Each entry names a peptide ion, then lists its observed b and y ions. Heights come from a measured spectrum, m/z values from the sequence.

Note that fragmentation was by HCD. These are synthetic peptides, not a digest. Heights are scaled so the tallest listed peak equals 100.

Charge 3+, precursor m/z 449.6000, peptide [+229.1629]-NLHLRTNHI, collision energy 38
    132.1019 / 12 (y1)
    269.1608 / 6 (y2)
    297.6817 / 17 (b3^2+)
    344.2131 / 25 (b1)
    354.2237 / 4 (b4^2+)
    432.2743 / 11 (b5^2+)
    457.2972 / 37 (b2)
    482.7981 / 6 (b6^2+)
    539.8196 / 100 (b7^2+)
    594.3561 / 71 (b3)
    608.3491 / 10 (b8^2+)
    640.3525 / 7 (y5)
    707.4402 / 4 (b4)
    753.4366 / 4 (y6)
    1078.6318 / 4 (b7)

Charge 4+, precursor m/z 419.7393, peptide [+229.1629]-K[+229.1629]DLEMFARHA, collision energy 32
    227.1139 / 6 (y2)
    227.6297 / 1 (y4^2+)
    294.2177 / 3 (b1^2+)
    301.1639 / 5 (y5^2+)
    351.7312 / 58 (b2^2+)
    366.6841 / 3 (y6^2+)
    383.2150 / 7 (y3)
    408.2732 / 38 (b3^2+)
    454.2521 / 33 (y4)
    472.7945 / 100 (b4^2+)
    483.9478 / 10 (b8^3+)
    529.6341 / 3 (b9^3+)
    538.3148 / 23 (b5^2+)
    601.3205 / 31 (y5)
    611.8489 / 5 (b6^2+)
    647.3675 / 3 (b7^2+)
    725.4180 / 2 (b8^2+)
    732.3610 / 8 (y6)
    861.4036 / 1 (y7)

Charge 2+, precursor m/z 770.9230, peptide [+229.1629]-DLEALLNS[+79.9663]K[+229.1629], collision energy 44
    345.1971 / 100 (b1)
    376.2757 / 64 (y1)
    458.2812 / 30 (b2)
    587.3238 / 94 (b3)
    658.3609 / 85 (b4)
    771.4450 / 48 (b5)
    884.5291 / 13 (b6)
    998.5720 / 5 (b7)

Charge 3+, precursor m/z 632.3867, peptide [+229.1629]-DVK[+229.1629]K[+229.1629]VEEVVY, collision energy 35
    182.0812 / 43 (y1)
    281.1496 / 25 (y2)
    345.1971 / 29 (b1)
    401.2654 / 4 (b3^2+)
    444.2656 / 4 (b2)
    579.8943 / 7 (b4^2+)
    629.4285 / 7 (b5^2+)
    693.9498 / 25 (b6^2+)
    758.4711 / 100 (b7^2+)
    775.9816 / 14 (y9^2+)
    808.0053 / 61 (b8^2+)
    857.5396 / 14 (b9^2+)

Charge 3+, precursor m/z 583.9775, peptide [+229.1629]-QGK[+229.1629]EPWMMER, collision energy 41
    175.1190 / 100 (y1)
    304.1616 / 10 (y2)
    358.2288 / 23 (b1)
    386.7577 / 17 (b3^2+)
    415.2502 / 5 (b2)
    435.2020 / 9 (y3)
    451.2790 / 63 (b4^2+)
    499.8054 / 23 (b5^2+)
    566.2425 / 14 (y4)
    592.8450 / 54 (b6^2+)
    658.3653 / 25 (b7^2+)
    668.3412 / 4 (y8^2+)
    696.8519 / 15 (y9^2+)
    723.8856 / 5 (b8^2+)
    752.3218 / 9 (y5)
    849.3746 / 72 (y6)
    901.5507 / 4 (b4)
    978.4172 / 7 (y7)

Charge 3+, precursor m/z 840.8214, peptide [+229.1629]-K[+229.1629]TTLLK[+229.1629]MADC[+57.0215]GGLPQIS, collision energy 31
    219.1339 / 5 (y2)
    347.1925 / 2 (y3)
    444.2453 / 33 (y4)
    508.3494 / 1 (b5^2+)
    587.4281 / 2 (b1)
    686.9784 / 4 (b6^2+)
    752.4986 / 4 (b7^2+)
    788.0172 / 4 (b8^2+)
    845.5306 / 19 (b9^2+)
    925.5460 / 3 (b10^2+)
    954.0567 / 4 (b11^2+)
    982.5674 / 50 (b12^2+)
    1039.1095 / 100 (b13^2+)
    1151.6652 / 16 (b15^2+)

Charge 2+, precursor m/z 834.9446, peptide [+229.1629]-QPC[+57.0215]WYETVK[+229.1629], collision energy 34
    358.2288 / 100 (b1)
    376.2757 / 35 (y1)
    455.2816 / 2 (b2)
    475.3441 / 11 (y2)
    576.3918 / 22 (y3)
    615.3122 / 7 (b3)
    656.3339 / 8 (y8^2+)
    705.4344 / 17 (y4)
    801.3915 / 6 (b4)
    868.4977 / 15 (y5)
    964.4548 / 5 (b5)
    1054.5770 / 9 (y6)
    1093.4974 / 5 (b6)
    1194.5452 / 4 (b7)
    1214.6077 / 3 (y7)
    1293.6135 / 4 (b8)
    1311.6605 / 34 (y8)

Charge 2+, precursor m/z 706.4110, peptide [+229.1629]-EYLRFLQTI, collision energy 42
    132.1019 / 27 (y1)
    233.1496 / 27 (y2)
    359.2128 / 75 (b1)
    361.2082 / 4 (y3)
    396.2343 / 84 (b4^2+)
    469.7685 / 18 (b5^2+)
    522.2761 / 100 (b2)
    526.3105 / 20 (b6^2+)
    590.3398 / 41 (b7^2+)
    635.3602 / 59 (b3)
    640.8636 / 14 (b8^2+)
    777.4617 / 14 (y6)
    791.4613 / 8 (b4)
    890.5458 / 14 (y7)
    938.5297 / 4 (b5)
    1051.6138 / 10 (b6)
    1053.6091 / 33 (y8)
    1179.6724 / 4 (b7)

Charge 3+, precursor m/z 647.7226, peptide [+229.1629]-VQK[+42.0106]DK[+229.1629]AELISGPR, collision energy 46
    175.1190 / 83 (y1)
    272.1717 / 31 (y2)
    329.1932 / 37 (y3)
    329.2386 / 100 (b1)
    416.2252 / 48 (y4)
    457.2972 / 47 (b2)
    529.3093 / 24 (y5)
    550.3474 / 25 (b5^2+)
    585.8660 / 32 (b6^2+)
    600.3691 / 40 (y9^2+)
    627.4027 / 20 (b3)
    642.3933 / 46 (y6)
    650.3873 / 95 (b7^2+)
    706.9293 / 23 (b8^2+)
    742.4297 / 60 (b4)
    771.4359 / 25 (y7)
    842.4730 / 30 (y8)
    884.0245 / 9 (b12^2+)